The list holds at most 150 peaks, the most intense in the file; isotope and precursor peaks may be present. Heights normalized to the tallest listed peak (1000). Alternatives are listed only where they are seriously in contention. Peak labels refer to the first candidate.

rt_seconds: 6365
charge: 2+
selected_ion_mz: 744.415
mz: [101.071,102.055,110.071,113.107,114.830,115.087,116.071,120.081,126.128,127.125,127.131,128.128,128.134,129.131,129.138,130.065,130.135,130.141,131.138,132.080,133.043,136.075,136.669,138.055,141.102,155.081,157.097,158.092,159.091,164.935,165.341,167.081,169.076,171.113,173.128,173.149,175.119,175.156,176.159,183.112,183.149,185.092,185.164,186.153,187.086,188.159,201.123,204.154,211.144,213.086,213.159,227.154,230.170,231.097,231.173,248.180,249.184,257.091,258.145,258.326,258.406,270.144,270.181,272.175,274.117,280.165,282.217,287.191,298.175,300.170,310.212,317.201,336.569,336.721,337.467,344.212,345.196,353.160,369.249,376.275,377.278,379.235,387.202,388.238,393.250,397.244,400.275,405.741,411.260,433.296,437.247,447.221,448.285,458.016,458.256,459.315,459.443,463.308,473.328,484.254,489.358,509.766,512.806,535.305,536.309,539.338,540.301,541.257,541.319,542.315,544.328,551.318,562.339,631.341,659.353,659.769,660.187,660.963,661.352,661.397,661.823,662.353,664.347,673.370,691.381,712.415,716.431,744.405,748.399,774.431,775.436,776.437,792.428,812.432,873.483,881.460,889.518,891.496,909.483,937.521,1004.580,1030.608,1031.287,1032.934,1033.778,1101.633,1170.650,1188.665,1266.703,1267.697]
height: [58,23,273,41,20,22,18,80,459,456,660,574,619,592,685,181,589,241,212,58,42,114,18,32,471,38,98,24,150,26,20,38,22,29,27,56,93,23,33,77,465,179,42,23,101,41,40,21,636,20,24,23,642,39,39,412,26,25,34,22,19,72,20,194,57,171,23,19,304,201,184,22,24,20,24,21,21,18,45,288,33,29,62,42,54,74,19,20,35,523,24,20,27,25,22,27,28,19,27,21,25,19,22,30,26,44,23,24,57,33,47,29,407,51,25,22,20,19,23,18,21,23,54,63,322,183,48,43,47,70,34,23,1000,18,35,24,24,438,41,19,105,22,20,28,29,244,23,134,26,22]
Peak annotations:
E immonium	102.055
tag reporter	126.128
tag reporter	127.125
tag reporter	127.131
tag reporter	128.128
tag reporter	128.134
tag reporter	129.131
tag reporter	129.138
tag reporter	130.135
tag reporter	130.141
tag reporter	131.138
W immonium	159.091
tag ion	230.170
tag ion 13C	231.173
a2	272.175
SPL-H2O internal	280.165
SPL internal	298.175
b2	300.170
PLV internal	310.212
y1	376.275
y1 13C	377.278
b3	387.202
SPLV internal	397.244
PLVT internal	411.260
y2	433.296
y6-H2O^2	437.247
b4	484.254
PLVTE internal	540.301
y8-H2O^2	542.315
y3-H2O	544.328
y8^2	551.318
y3	562.339
y4-H2O	673.370
y4	691.381
y5	792.428
y6-H2O	873.483
y6	891.496
y7	1004.580
y8	1101.633
y9-H2O	1170.650
y9	1188.665
Best match: IWSPLVTEEGK(tmt)
Posterior probability: 99%
Mods: a TMT 6/10/11-plex tag on K11 | Bond coverage: 9 of 10 | Taxon: Mus musculus | Precursor neutral mass: 1486.815 Da | Order taken from the database: I1-W2

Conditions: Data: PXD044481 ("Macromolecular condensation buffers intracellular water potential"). Organism of origin: Mus musculus. Primary mouse lung fibroblasts were adapted for two weeks to different temperatures and medium osmolarities to study proteome and phosphoproteome adaptation to changes in water potential. Ten samples (five conditions in duplicate) were TMT-labelled, pooled and fractionated. Experimental condition: material: primary lung fibroblasts; tmt channels: control, hypoosmotic, hyperosmotic, low temperature, high temperature (duplicates) mixed in one run. Protease used: trypsin. The measurements used Q Exactive as the mass spectrometer and HCD for fragmentation.